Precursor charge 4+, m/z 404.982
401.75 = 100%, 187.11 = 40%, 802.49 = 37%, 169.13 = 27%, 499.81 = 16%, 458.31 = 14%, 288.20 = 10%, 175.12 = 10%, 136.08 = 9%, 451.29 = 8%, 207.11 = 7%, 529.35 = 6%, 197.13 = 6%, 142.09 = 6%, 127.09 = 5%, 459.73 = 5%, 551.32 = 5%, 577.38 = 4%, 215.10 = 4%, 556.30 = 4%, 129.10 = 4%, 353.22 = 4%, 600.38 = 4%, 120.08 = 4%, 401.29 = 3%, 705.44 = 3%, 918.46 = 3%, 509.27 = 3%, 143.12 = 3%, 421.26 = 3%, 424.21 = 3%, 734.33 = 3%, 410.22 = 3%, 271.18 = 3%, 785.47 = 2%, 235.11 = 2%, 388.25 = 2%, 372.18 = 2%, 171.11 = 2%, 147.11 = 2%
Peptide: AYQPHHLAVAAGLLR
Match confidence: high
Chemical formula: C74H117N23O18
Monoisotopic mass: 1615.8947 Da
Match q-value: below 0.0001
Source protein: Transmembrane protein (TGME49_258462, S8F3Y2)
Protein positions: 110-124
Neutral mass: 1615.899 Da
Order not fixed by the main ion series: A1-Y2, Q3-H6
Assigned peaks:
175.12: y1
288.20: y2
401.29: y3
458.31: y4
529.35: y5
600.38: y6
235.11: b2
734.33: b6
424.21: b7^2
918.46: b8
459.73: b8^2
509.27: b9^2
271.18: y2-NH3
207.11: a2
372.18: internal PHH
421.26: internal HLAV
556.30: internal PHHLA
136.08: imm Y

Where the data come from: Species: Toxoplasma gondii ME49. Experimental condition: strain: ME49; extract: in-gel tryptic digest. Proteins were cut into peptides with trypsin. The peptides were measured on Orbitrap Eclipse.